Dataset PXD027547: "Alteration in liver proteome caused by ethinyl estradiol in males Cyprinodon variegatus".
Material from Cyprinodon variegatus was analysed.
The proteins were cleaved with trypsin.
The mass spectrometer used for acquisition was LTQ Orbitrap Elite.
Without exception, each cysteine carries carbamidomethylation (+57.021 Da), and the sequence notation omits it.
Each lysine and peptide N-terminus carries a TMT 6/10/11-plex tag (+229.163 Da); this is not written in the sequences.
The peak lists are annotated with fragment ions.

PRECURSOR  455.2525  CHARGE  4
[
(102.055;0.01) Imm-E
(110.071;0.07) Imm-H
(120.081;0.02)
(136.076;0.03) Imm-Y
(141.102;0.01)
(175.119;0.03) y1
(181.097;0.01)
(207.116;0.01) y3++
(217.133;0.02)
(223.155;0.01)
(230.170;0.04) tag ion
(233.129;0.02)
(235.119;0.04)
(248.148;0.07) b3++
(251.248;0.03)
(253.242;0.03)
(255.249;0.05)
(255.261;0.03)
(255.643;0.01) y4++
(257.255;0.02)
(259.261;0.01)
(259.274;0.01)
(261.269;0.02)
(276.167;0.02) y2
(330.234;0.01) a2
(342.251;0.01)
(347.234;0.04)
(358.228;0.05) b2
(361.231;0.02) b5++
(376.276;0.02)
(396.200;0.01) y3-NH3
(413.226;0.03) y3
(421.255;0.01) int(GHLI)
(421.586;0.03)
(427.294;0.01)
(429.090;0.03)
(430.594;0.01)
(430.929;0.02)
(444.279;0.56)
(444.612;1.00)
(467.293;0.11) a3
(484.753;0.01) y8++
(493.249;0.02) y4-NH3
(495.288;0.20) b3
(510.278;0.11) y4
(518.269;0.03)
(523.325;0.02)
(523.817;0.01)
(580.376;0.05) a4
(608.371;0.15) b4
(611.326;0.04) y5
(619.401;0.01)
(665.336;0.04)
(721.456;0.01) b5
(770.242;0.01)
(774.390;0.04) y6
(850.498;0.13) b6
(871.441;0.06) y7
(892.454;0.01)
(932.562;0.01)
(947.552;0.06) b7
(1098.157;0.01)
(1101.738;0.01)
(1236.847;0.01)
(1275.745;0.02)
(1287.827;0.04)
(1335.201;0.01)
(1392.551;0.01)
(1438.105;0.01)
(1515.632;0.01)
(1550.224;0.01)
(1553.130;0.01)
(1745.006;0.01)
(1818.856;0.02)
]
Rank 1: AGHLIEPPYTPHTR
Confidence in the match: very strong, 99%
Also possible: n/a
PTMs: only the fixed ones
Source protein: Acyl-CoA thioesterase 19 (A0A3Q2GG48)
Protein's organism: Cyprinodon variegatus
Residues whose order the peaks leave open: A1-G2